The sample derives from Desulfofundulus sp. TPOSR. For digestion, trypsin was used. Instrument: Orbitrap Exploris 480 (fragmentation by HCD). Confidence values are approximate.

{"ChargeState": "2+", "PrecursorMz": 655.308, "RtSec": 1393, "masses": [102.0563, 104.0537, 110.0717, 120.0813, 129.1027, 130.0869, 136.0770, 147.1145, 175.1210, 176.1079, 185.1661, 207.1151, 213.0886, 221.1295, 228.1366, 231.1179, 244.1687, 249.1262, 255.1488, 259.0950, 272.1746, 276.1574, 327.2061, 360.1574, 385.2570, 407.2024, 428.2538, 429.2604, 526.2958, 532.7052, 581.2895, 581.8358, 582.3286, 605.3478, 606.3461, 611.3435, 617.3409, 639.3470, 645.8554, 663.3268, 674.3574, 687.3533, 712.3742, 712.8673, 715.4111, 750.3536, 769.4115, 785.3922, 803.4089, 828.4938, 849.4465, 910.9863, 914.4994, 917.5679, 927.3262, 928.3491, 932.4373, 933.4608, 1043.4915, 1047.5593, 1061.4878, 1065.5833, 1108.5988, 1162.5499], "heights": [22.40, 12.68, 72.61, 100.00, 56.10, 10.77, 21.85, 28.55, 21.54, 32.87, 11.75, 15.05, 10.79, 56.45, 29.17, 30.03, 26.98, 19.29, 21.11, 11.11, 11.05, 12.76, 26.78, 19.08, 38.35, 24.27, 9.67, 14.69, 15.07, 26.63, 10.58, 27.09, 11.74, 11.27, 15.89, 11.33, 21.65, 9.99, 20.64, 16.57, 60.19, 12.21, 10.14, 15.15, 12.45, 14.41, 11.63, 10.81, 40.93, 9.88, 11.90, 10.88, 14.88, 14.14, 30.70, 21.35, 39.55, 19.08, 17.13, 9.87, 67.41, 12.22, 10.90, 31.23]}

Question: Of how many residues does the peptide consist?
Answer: Residues: 11.

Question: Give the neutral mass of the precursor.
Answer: Mass (neutral) 1308.601 Da, computed as (m/z − 1.00728) × 2.

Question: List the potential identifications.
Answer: {"FTEEEGPLMEK": 0.99}

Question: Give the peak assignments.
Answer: 120.0813 immonium F; 1061.4878 y9; 674.3574 y6; 221.1295 a2; 129.1027 y1-H2O; 803.4089 y7; 932.4373 y8; 1162.5499 y10; 231.1179 b2-H2O; 147.1145 y1; 407.2024 y3; 102.0563 immonium E; 617.3409 y5; 249.1262 b2; 360.1574 b3-H2O; 1043.4915 y9-H2O; 276.1574 y2; 104.0537 immonium M; 785.3922 y7-H2O; 130.0869 y1-NH3

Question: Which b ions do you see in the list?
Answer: b2.

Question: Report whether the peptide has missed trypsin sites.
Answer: None present.

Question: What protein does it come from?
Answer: Peptidyl-tRNA hydrolase (pth, A0A1M6CUZ0, Desulfofundulus thermosubterraneus), residues 163 to 173.